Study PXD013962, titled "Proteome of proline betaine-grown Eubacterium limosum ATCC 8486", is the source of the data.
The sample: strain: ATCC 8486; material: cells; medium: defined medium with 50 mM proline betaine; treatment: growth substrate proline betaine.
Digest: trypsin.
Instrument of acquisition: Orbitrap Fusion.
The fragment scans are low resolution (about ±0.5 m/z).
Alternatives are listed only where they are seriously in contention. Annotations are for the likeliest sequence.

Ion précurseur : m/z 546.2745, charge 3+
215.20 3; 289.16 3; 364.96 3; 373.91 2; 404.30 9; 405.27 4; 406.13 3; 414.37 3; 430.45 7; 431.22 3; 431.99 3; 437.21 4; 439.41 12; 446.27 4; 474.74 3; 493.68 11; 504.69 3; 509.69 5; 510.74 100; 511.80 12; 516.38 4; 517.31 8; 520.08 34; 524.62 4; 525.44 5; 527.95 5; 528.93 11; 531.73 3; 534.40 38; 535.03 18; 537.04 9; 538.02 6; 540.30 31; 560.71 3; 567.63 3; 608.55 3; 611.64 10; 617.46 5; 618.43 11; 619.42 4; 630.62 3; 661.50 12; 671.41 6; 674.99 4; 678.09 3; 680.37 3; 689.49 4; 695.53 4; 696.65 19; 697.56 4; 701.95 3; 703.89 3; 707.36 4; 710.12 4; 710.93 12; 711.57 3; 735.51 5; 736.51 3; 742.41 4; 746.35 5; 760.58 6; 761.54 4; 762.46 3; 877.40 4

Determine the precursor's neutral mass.
1635.802 Da, calculated as (m/z − 1.00728) × 3.

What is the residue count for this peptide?
It contains 16 residues.

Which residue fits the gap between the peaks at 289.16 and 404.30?
A difference of 115.14 is observed; it matches aspartate (D), residue mass 115.03.

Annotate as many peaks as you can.
289.16: y3
404.30: y4
439.41: y8^2+
510.74: b10^2+
517.31: y5
540.30: p-H2O^3+
618.43: y6
619.42: y6 iso1
661.50: a7
689.49: b7
760.58: b8
877.40: y8

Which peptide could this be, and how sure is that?
EGKGFGIAMQTLDGGR, 99%

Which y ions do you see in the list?
y3, y4, y5, y6 and y8.